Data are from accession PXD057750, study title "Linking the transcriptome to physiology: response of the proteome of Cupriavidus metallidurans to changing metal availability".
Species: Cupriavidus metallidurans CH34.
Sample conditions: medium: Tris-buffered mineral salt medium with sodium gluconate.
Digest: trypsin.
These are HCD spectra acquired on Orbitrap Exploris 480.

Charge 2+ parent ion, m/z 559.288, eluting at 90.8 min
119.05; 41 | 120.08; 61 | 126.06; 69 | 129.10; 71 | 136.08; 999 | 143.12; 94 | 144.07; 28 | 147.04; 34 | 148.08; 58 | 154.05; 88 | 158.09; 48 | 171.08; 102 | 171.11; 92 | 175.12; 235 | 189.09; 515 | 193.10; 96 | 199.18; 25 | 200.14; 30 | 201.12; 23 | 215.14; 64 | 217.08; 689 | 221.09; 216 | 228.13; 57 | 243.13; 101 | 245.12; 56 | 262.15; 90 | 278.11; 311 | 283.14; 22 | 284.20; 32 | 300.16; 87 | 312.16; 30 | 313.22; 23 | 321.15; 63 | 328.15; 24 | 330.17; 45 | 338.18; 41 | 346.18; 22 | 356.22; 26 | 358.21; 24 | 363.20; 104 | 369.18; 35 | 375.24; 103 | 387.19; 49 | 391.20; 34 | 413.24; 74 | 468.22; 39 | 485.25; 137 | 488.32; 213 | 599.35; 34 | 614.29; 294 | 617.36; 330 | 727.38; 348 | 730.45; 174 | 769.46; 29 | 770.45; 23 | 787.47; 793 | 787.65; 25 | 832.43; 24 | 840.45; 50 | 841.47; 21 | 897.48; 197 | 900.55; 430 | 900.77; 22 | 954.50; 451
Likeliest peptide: YGGLIEFYR 99%
Modified residues: none; Calculated mass: 1116.5604 Da; Matched intensity: 48%; Protein's organism: Cupriavidus metallidurans; Neutral mass: 1116.561 Da
Fragment ions: immonium Y 136.08, y8 954.50, y5 727.38, b3 278.11, y4 614.29, y1 175.12, b2 221.09, y7 897.48, y3 485.25, a4 363.20, internal-IE 243.13, a2 193.10, internal-GL-CO 143.12, internal-GL 171.11, internal-GLIE 413.24, internal-IE-CO 215.14, y2-NH3 321.15, immonium F 120.08, internal-GGL 228.13, y1-NH3 158.09, y2 338.18, y3-NH3 468.22, b4 391.20, internal-GLI 284.20, internal-LIE 356.22
Probable co-eluting peptide: SELGLELISR/2 at m/z 558.82, with b2 217.08, y2 262.15, b3 330.17, y3 375.24, b4 387.19, y4 488.32, y5 617.36, y6 730.45, y7 787.47, y8 900.55